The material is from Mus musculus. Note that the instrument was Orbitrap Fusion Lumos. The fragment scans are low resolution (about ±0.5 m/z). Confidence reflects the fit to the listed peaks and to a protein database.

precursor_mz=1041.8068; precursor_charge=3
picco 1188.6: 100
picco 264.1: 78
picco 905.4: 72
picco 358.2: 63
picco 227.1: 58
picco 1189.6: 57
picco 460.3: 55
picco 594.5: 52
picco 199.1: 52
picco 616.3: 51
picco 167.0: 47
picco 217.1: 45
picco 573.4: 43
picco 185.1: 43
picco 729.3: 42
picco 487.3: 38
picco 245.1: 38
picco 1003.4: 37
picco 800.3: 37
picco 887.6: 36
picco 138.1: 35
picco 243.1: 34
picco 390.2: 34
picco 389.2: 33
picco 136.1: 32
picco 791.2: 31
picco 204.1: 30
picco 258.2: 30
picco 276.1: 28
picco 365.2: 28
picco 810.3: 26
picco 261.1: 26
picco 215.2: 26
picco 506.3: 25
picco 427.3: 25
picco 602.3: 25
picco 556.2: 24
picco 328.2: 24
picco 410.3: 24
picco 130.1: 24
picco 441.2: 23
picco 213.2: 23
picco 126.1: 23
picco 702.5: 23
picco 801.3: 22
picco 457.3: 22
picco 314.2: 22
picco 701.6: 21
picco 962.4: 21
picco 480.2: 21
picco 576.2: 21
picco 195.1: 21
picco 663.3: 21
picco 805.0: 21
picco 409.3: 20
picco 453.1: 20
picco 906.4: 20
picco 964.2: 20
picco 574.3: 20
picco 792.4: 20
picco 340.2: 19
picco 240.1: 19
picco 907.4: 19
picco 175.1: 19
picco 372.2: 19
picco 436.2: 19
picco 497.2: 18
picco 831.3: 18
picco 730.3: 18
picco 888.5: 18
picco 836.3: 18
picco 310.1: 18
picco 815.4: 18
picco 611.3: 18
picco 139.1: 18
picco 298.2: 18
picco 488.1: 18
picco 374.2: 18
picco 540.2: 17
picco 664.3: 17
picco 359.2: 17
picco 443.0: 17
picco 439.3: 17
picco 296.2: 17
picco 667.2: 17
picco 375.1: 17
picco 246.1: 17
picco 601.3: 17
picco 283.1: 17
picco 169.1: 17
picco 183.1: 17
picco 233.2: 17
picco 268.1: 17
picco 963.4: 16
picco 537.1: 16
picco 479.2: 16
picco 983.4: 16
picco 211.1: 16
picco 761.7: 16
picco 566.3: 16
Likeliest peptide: LES(ph)PPPSTNPFLEDETTPEMEELALEK
Estimated confidence: weak
Not ruled out: LESPPPSTNPFLEDETT(ph)PEMEELALEK (very weak); LESPPPSTNPFLEDET(ph)TPEMEELALEK (very weak); LESPPPS(ph)TNPFLEDETTPEMEELALEK (very weak)
The doubt is over which residue is modified.
Taxon: Mus musculus
Measured neutral mass: 3122.399 Da
Peak assignments (top candidate): y1-NH3 at 130.1 | y3^2+ at 195.1 | a2 at 215.2 | b2 at 243.1 | y2-H2O at 258.2 | y2 at 276.1 | y3-NH3 at 372.2 | y3 at 389.2 | b4-H3PO4 at 409.3 | y4 at 460.3 | a4 at 479.2 | b5-H3PO4 at 506.3 | y5 at 573.4 | y5 isotope at 574.3 | a5 at 576.2 | y6 at 702.5 | y7 at 831.3 | b9-H3PO4 at 905.4 | b9-H3PO4 isotope at 906.4 | y8 at 962.4 | y8 isotope at 963.4 | b9 at 1003.4 | y10 at 1188.6 | y10 isotope at 1189.6